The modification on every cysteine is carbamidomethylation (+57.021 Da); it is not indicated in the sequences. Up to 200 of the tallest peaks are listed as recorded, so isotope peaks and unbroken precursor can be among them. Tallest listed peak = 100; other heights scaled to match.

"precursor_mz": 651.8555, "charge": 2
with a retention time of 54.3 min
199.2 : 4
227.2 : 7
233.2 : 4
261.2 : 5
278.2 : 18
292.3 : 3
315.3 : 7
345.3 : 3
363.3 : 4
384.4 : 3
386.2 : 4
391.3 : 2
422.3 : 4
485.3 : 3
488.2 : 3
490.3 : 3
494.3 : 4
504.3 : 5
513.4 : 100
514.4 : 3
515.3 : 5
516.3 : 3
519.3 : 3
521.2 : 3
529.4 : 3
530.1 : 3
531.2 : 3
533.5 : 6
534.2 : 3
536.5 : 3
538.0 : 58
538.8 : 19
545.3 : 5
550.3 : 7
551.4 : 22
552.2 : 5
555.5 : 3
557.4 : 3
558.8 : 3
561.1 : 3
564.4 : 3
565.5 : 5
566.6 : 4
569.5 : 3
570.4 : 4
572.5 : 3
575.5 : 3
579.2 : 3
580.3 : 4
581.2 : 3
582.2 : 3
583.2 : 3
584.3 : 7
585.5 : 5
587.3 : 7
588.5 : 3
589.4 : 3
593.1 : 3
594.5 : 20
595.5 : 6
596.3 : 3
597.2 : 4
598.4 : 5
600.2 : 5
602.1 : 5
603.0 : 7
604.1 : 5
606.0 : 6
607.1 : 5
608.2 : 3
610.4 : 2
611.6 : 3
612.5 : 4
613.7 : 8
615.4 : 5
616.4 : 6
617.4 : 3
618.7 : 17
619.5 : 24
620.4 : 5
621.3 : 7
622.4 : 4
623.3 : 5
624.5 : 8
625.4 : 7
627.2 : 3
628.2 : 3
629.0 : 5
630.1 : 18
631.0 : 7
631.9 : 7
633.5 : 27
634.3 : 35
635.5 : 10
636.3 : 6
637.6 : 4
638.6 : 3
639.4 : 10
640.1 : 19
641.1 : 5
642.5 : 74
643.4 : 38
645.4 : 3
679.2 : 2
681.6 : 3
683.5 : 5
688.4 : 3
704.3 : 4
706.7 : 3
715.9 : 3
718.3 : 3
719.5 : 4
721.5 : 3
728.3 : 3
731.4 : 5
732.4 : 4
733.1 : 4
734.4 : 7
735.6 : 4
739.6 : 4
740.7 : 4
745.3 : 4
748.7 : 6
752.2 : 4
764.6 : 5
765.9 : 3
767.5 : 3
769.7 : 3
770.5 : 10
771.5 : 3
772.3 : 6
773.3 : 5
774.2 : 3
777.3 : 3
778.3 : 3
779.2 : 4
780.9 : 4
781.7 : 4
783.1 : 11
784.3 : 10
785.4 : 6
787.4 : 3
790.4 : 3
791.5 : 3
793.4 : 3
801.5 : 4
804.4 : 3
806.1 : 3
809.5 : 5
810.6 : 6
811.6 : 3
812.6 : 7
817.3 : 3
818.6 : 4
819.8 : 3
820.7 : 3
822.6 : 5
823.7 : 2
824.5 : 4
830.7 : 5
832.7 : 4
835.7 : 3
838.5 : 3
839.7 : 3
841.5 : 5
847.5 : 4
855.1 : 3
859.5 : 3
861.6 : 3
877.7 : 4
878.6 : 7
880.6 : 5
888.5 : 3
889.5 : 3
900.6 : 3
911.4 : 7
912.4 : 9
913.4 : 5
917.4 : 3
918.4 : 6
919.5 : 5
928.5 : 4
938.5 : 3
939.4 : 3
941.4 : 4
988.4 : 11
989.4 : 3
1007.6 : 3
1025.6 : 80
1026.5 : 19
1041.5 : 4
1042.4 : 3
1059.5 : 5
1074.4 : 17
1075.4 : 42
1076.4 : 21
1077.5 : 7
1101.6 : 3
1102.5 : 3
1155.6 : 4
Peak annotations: 485.3 is y_5+, 683.5 is y_7+ +VV, 770.5 is y_8+ +S, 1025.6 is y_11+ +PSA, 513.4 is y_11++, 278.2 is b_2+ +YN, 917.4 is b_9+, 988.4 is b_10+ +A, 515.3 is b_5-H2O+, 642.5 is parent-H2O++, 771.5 is y_8+ iso1, 989.4 is b_10+ iso1, 1026.5 is y_11+ iso1
Proposed peptide: YNPSASVVVAAPK
Estimated confidence: 99%
Other possibilities: -
PTMs: none; Chemical formula: C59H95N15O18; Calculated mass: 1301.6980 Da; Matched intensity: 23%; Bonds covered: 6 of 12; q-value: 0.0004; Residues the ladder does not order: Y1-N2, P3-A5, A11-K13

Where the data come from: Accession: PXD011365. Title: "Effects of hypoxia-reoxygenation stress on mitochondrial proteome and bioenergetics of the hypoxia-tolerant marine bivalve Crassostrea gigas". The analysed material came from Magallana gigas. Conditions of this sample: material: gill mitochondria; extract: phosphoprotein-enriched mitochondrial proteins. Digest: trypsin. Fragmentation: CID. Low-resolution MS/MS; allow 0.5 m/z on fragment masses.